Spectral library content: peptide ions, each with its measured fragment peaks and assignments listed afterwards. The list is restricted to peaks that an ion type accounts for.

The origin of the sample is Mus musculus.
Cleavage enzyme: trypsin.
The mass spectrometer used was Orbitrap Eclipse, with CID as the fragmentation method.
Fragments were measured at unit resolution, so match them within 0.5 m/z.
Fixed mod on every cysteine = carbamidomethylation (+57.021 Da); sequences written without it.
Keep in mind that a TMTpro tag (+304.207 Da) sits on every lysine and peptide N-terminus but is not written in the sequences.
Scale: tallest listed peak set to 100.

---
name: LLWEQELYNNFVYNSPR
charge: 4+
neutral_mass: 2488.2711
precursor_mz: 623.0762
peak_mz: [473.15, 531.05, 636.19, 693.94, 735.16, 758.27, 804.27, 878.16]
intensity: [21, 50, 57, 13, 23, 23, 14, 100]
ion: ["y4", "b2", "y5", "y11++", "y6", "y12++", "b10++", "b11++"]
Match probability: 99%

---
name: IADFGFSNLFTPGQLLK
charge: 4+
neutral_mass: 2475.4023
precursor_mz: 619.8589
peak_mz: [451.36, 452.19, 530.83, 564.37, 565.41, 604.34, 635.69, 718.32, 761.41, 808.48, 809.49, 955.45]
intensity: [74, 15, 11, 45, 10, 59, 100, 9, 7, 17, 7, 8]
ion: ["y1", "y1 13C", "y7++", "y2", "y2 13C", "b3 or y8++", "b9++", "y10++", "y11++", "b5", "b5 13C", "b6"]
Match probability: 99%

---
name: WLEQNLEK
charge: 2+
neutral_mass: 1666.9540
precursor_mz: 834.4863
peak_mz: [451.41, 463.30, 491.36, 562.20, 576.45, 580.38, 581.29, 589.22, 604.41, 693.44, 733.47, 734.47, 807.45, 808.36, 825.81, 861.44, 862.41, 935.44, 975.56, 1046.46, 1064.57, 1088.58, 1177.61, 1217.61, 1218.51]
intensity: [67, 27, 53, 10, 9, 35, 10, 15, 43, 30, 72, 10, 51, 14, 83, 36, 13, 50, 62, 9, 82, 50, 100, 81, 14]
ion: ["y1", "a1", "b1", "y2-H2O", "a2", "y2", "y2 13C", "y7++", "b2", "y3", "b3", "b3 13C", "y4", "y4 13C", "p-H2O++", "b4", "b4 13C", "y5", "b5", "y6-H2O", "y6", "b6", "y7", "b7", "b7 13C"]
Match probability: 99%

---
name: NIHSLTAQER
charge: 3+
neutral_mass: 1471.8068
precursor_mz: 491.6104
peak_mz: [175.02, 335.28, 378.77, 419.23, 426.21, 432.24, 435.35, 471.05, 503.30, 504.46, 532.30, 533.38, 604.28, 605.35, 649.86, 717.47, 804.34, 805.36]
intensity: [7, 67, 79, 16, 34, 6, 22, 37, 18, 27, 82, 8, 54, 12, 20, 49, 100, 24]
ion: ["y1", "b3++", "b4++", "b1", "b5-H2O++", "y3", "b5++", "y8++", "y4", "a2", "b2", "b2 13C", "y5", "y5 13C", "b9++", "y6", "y7", "y7 13C"]
Match probability: 99%